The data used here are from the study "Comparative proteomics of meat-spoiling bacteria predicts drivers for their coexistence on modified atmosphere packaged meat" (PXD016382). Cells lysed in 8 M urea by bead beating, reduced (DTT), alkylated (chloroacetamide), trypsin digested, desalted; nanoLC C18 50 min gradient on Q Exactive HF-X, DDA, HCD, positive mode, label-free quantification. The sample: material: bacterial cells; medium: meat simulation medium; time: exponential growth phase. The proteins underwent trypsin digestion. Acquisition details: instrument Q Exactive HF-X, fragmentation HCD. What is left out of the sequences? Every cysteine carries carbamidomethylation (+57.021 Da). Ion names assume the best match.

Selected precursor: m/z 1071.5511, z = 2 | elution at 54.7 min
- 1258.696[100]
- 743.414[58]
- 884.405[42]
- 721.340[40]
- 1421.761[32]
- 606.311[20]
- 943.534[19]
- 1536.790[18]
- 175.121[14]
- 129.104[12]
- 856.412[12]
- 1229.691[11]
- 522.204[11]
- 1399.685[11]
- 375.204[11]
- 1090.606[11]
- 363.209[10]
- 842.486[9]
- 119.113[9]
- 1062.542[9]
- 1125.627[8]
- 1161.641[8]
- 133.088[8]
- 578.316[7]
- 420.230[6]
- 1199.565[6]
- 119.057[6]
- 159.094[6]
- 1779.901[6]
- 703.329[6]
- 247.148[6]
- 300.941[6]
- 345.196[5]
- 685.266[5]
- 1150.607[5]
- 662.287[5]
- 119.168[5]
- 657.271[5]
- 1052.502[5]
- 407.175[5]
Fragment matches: 1258.696 = y12; 743.414 = y7; 884.405 = b7; 721.340 = b6; 1421.761 = y13; 606.311 = b5; 943.534 = y9; 1536.790 = y14; 175.121 = y1; 856.412 = a7; 522.204 = internal YGWD; 1399.685 = b12; 375.204 = y3; 1090.606 = y10; 363.209 = b3; 842.486 = y8; 1062.542 = precursor-18(2+); 1161.641 = y11; 578.316 = a5; 420.230 = b4; 1199.565 = b10; 159.094 = imm W; 1779.901 = y16; 703.329 = b6-18; 345.196 = b3-18; 1052.502 = b9; 407.175 = internal YGW
Putative IDs:
* KAYGWDYPAFTVPTAVAER, 99%
Chemical formula: C101H144N24O28 | Protein match: Transketolase (tkt, A0AAW9JZU0) | Location: 276-294 | Measured neutral mass: 2141.088 Da | Order taken from the database: K1-Y3, P13-V16, A17-E18